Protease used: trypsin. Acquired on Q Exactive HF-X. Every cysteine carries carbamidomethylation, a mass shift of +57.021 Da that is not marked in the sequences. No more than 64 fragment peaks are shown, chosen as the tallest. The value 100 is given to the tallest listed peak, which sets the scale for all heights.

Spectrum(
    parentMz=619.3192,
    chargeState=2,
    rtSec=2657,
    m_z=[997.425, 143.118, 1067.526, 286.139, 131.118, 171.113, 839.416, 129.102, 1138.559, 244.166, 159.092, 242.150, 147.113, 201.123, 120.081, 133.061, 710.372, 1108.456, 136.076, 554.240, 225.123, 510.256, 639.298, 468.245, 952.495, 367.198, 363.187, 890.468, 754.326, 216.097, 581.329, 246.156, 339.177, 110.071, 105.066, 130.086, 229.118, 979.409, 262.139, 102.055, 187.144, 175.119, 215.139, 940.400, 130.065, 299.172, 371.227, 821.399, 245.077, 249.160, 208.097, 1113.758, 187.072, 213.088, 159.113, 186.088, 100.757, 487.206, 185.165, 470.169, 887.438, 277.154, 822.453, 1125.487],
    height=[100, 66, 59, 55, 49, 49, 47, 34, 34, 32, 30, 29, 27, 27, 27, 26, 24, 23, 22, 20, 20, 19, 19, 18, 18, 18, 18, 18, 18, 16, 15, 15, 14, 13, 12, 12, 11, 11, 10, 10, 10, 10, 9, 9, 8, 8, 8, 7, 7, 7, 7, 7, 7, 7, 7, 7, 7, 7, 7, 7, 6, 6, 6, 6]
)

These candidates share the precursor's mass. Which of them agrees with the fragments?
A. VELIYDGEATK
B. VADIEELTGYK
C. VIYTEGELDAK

B fits best. Matches among the b and y ions: 3 for A, 11 for B and 2 for C.

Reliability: very high
Ions assigned: 143.118: a2 | 1067.526: y9 | 286.139: b3 | 171.113: b2 | 839.416: y7 | 129.102: y1-18 | 1138.559: y10 | 147.113: y1 | 201.123: internal-DI-28 | 710.372: y6 | 136.076: imm Y | 510.256: b5-18 | 639.298: b6-18 | 468.245: y4 | 952.495: y8 | 367.198: y3 | 581.329: y5 | 130.086: y1-17 | 229.118: internal-DI | 102.055: imm E | 187.144: internal-LT-28 | 215.139: internal-LT | 821.399: y7-18 | 187.072: internal-AD | 487.206: internal-DIEE
Likely co-fragmented peptide: LQGWDEFTDK (2+, m/z 619.78): 242.150: b2 | 262.139: y2 | 299.172: b3 | 363.187: y3 | 754.326: y6 | 940.400: y7 | 997.425: y8 | 1125.487: y9